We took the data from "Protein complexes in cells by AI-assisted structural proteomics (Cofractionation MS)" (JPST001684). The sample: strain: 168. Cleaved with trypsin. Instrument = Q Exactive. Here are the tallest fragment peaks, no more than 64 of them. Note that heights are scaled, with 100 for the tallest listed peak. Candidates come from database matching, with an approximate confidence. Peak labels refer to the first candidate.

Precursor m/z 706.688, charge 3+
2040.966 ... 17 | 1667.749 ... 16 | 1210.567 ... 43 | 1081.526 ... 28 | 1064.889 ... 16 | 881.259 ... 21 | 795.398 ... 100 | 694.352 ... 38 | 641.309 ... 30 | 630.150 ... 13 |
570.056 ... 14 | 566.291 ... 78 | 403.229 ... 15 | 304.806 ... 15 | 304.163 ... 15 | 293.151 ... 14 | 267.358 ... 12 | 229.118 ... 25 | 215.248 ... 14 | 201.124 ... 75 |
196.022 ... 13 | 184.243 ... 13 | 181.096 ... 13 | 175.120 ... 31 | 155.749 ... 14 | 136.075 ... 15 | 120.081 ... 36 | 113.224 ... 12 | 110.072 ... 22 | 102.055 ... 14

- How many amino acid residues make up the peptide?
  17 residues in total.

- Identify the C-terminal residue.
  Arginine, i.e. R.

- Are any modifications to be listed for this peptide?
  No modifications to list.

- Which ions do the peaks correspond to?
  175.120 y(1) | 304.163 y(2) | 403.229 y(3) | 566.291 y(4) | 694.352 y(5) | 795.398 y(6) | 229.118 b(2) | 641.309 b(5) | 1081.526 b(9) | 1210.567 b(10) | 201.124 a(2) | 102.055 immonium E | 110.072 immonium H | 120.081 immonium F | 136.075 immonium Y

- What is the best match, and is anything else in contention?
  DLFQHPTIEELTQYVER
ID confidence: secure
Other candidates: none in contention

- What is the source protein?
  Surfactin synthase subunit 1 (srfAA, P27206), residues 3094 to 3110; the same sequence is also encoded elsewhere (other genes: 1).